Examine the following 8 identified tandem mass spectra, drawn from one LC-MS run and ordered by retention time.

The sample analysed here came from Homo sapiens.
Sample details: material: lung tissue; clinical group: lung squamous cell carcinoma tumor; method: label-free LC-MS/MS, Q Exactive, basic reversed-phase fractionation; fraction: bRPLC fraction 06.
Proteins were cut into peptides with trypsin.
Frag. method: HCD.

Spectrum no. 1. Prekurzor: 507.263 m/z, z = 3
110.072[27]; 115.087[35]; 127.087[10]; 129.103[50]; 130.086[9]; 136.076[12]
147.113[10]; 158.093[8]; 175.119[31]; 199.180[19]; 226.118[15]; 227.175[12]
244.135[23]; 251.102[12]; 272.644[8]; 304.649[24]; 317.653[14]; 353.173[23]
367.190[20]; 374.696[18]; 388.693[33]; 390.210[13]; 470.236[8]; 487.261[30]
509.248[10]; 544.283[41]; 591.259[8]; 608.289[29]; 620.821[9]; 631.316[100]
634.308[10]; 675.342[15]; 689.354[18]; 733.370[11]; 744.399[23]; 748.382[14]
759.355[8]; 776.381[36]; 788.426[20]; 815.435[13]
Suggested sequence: [Carbamyl]-VHRDGPALSGPQSR, probability 99%
Explained intensity: 70% | Source protein: Thymidine phosphorylase (TYMP, P19971) | Measured neutral mass: 1518.767 Da
Annotation: 110.072 = imm H | 115.087 = a1 | 158.093 = y1-NH3 | 175.119 = y1 | 226.118 = internal-PQ | 244.135 = y4^2 | 272.644 = y5^2 | 304.649 = b5^2 | 353.173 = b6^2 | 388.693 = b7^2 | 390.210 = y3 | 470.236 = y4-NH3 | 487.261 = y4 | 544.283 = y5 | 591.259 = b5-NH3 | 608.289 = b5 | 620.821 = y12^2 | 631.316 = y6 | 689.354 = y13^2 | 744.399 = y7 | 748.382 = a7 | 759.355 = b7-NH3 | 776.381 = b7 | 815.435 = y8

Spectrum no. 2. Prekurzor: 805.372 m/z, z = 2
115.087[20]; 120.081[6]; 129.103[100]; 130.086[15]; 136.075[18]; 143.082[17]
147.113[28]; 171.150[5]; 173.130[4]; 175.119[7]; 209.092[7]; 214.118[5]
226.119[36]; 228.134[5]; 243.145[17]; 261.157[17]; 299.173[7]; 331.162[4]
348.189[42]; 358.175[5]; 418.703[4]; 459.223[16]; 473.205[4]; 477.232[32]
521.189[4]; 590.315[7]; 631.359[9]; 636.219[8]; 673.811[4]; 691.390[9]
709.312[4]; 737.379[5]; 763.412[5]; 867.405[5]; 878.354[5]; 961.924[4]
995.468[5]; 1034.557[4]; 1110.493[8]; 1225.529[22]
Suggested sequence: [Carbamyl]-VNKDDEEFIESNK, probability 99%
Explained intensity: 70% | Source protein: Ceruloplasmin (CP, P00450) | Measured neutral mass: 1608.729 Da
Annotation: 115.087 = a1 | 120.081 = imm F | 129.103 = y1-H2O | 130.086 = y1-NH3 | 143.082 = b1 | 147.113 = y1 | 243.145 = y2-H2O | 261.157 = y2 | 331.162 = y3-NH3 | 348.189 = y3 | 358.175 = internal-NKD | 459.223 = y4-H2O | 477.232 = y4 | 521.189 = internal-DEEF | 590.315 = y5 | 737.379 = y6 | 995.468 = y8 | 1110.493 = y9 | 1225.529 = y10

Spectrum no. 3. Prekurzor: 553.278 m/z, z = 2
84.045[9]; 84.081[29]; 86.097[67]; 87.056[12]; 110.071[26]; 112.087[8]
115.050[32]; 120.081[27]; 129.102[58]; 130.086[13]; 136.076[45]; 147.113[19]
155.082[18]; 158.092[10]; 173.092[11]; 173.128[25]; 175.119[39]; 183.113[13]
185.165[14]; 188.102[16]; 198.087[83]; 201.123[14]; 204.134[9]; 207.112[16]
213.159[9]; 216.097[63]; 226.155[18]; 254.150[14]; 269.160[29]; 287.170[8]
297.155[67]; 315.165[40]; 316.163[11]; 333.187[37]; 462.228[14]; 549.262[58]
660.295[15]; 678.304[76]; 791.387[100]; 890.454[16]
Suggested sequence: [Carbamyl]-ATVLESEGTR, probability 99%
Explained intensity: 72% | Source protein: Stomatin-like protein 2, mitochondrial (STOML2, Q9UJZ1) | Measured neutral mass: 1104.541 Da
Annotation: 84.045 = imm E-H2O | 86.097 = imm L/I | 87.056 = a1 | 112.087 = imm R-NH3 | 115.050 = b1 | 158.092 = y1-NH3 | 173.128 = internal-TV-CO | 175.119 = y1 | 183.113 = internal-TV-H2O | 185.165 = internal-VL-CO | 188.102 = a2 | 198.087 = b2-H2O | 201.123 = internal-TV | 213.159 = internal-VL | 216.097 = b2 | 287.170 = a3 | 297.155 = b3-H2O | 315.165 = b3 | 316.163 = y3-NH3 | 333.187 = y3 | 462.228 = y4 | 549.262 = y5 | 660.295 = y6-H2O | 678.304 = y6 | 791.387 = y7 | 890.454 = y8

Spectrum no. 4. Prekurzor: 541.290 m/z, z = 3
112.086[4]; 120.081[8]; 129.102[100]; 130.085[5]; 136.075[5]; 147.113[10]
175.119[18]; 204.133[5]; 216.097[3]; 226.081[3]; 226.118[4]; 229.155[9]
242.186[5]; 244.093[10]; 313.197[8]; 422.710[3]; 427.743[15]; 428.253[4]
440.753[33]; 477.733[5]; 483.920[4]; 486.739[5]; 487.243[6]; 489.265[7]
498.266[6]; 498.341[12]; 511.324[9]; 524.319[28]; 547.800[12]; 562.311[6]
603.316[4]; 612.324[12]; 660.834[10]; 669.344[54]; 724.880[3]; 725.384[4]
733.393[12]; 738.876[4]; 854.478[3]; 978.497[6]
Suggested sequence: [Carbamyl]-IKNEVDSTLTFRR, probability 90%
Explained intensity: 68% | Source protein: Succinate dehydrogenase [ubiquinone] iron-sulfur subunit, mitochondrial (SDHB, P21912) | Measured neutral mass: 1620.848 Da
Annotation: 112.086 = imm R-NH3 | 120.081 = imm F | 129.102 = a1 | 175.119 = y1 | 216.097 = internal-NE-CO | 226.081 = internal-NE-H2O | 244.093 = internal-NE | 440.753 = y7^2 | 489.265 = y8-H2O^2 | 498.266 = y8^2 | 547.800 = y9^2 | 562.311 = y4-NH3 | 603.316 = y10-H2O^2 | 612.324 = y10^2 | 660.834 = y11-NH3^2 | 669.344 = y11^2 | 724.880 = y12-NH3^2 | 725.384 = y12-NH3^2+i | 733.393 = y12^2 | 978.497 = y8-NH3

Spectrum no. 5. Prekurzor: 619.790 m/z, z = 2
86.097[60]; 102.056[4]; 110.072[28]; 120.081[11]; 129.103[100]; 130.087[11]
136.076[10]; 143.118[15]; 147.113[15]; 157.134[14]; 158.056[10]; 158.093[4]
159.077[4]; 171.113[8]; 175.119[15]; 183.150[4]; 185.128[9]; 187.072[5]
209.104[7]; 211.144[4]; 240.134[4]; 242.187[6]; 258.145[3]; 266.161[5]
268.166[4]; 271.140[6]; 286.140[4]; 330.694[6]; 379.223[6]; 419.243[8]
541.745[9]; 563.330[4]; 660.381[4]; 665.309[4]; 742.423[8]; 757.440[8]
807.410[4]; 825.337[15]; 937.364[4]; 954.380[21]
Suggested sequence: [Carbamyl]-LKEC[Carbamidomethyl]MDMLR, probability 99%
Explained intensity: 54% | Source protein: Glutaminase kidney isoform, mitochondrial (GLS, O94925) | Measured neutral mass: 1237.565 Da
Annotation: 86.097 = imm L/I | 102.056 = imm E | 129.103 = a1 | 158.093 = y1-NH3 | 175.119 = y1 | 240.134 = internal-KE-H2O | 258.145 = internal-KE | 268.166 = b2-NH3 | 419.243 = y3 | 541.745 = y8^2 | 665.309 = y5 | 825.337 = y6 | 937.364 = y7-NH3 | 954.380 = y7

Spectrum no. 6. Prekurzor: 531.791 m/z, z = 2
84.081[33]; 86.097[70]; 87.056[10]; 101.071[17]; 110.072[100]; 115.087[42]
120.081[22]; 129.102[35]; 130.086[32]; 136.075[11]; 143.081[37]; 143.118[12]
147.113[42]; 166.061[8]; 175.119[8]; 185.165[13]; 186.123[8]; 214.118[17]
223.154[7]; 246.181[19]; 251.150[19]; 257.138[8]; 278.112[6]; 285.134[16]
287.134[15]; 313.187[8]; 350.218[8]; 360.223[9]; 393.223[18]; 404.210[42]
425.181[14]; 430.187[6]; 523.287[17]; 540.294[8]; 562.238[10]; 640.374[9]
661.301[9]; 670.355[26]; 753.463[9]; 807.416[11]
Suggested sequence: [Carbamyl]-VLHFYNVK, probability 99%
Explained intensity: 85% | Source protein: Protein transport protein Sec24C (SEC24C, P53992) | Measured neutral mass: 1061.567 Da
Annotation: 84.081 = imm K-NH3 | 86.097 = imm L/I | 87.056 = imm N | 110.072 = imm H | 115.087 = a1 | 120.081 = imm F | 129.102 = y1-H2O | 130.086 = y1-NH3 | 136.075 = imm Y | 143.081 = b1 | 147.113 = y1 | 186.123 = internal-NV-CO | 214.118 = internal-NV | 223.154 = internal-LH-CO | 246.181 = y2 | 251.150 = internal-LH | 257.138 = internal-HF-CO | 278.112 = internal-YN | 285.134 = internal-HF | 360.223 = y3 | 393.223 = b3 | 404.210 = y6^2 | 425.181 = internal-FYN | 523.287 = y4 | 540.294 = b4 | 562.238 = internal-HFYN | 670.355 = y5 | 807.416 = y6

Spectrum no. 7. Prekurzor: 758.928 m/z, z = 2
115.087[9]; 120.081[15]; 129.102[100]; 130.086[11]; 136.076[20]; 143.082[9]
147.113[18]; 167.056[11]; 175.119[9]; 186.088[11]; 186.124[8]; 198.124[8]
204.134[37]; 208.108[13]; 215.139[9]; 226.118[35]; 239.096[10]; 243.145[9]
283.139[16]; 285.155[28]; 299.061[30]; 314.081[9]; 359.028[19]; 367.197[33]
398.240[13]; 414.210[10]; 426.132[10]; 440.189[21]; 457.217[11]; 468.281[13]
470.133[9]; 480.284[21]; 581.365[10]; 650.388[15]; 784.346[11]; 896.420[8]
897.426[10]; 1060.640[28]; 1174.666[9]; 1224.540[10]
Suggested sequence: [Carbamyl]-GNKNPSLLGILYGK, probability 99%
Explained intensity: 50% | Source protein: 1-acyl-sn-glycerol-3-phosphate acyltransferase gamma (AGPAT3, Q9NRZ7) | Measured neutral mass: 1515.841 Da
Annotation: 129.102 = y1-H2O | 130.086 = y1-NH3 | 136.076 = imm Y | 147.113 = y1 | 186.124 = y2-H2O | 204.134 = y2 | 367.197 = y3 | 440.189 = b4-NH3 | 457.217 = b4 | 468.281 = internal-PSLLG | 480.284 = y4 | 581.365 = internal-PSLLGI | 650.388 = y6 | 1060.640 = y10

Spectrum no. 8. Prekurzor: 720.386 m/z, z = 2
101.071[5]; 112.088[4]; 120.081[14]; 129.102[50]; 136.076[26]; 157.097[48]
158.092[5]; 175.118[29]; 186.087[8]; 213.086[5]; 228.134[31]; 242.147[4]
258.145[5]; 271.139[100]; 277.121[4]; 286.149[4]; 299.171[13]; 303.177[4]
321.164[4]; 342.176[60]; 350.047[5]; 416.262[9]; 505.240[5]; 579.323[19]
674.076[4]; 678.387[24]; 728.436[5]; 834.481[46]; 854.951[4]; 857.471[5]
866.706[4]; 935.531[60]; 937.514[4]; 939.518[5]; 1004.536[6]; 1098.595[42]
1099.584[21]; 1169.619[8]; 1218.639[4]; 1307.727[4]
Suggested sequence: [Carbamyl]-LNAYTGVVYLQR, probability 99%
Explained intensity: 80% | Source protein: Fibulin-2 (FBLN2, P98095) | Measured neutral mass: 1438.757 Da
Annotation: 101.071 = imm Q | 112.088 = imm R-NH3 | 129.102 = a1 | 136.076 = imm Y | 157.097 = b1 | 158.092 = y1-NH3 | 175.118 = y1 | 186.087 = internal-NA | 242.147 = internal-LQ | 258.145 = internal-TGV | 271.139 = b2 | 286.149 = y2-NH3 | 303.177 = y2 | 342.176 = b3 | 416.262 = y3 | 505.240 = b4 | 579.323 = y4 | 678.387 = y5 | 834.481 = y7 | 935.531 = y8 | 1098.595 = y9 | 1169.619 = y10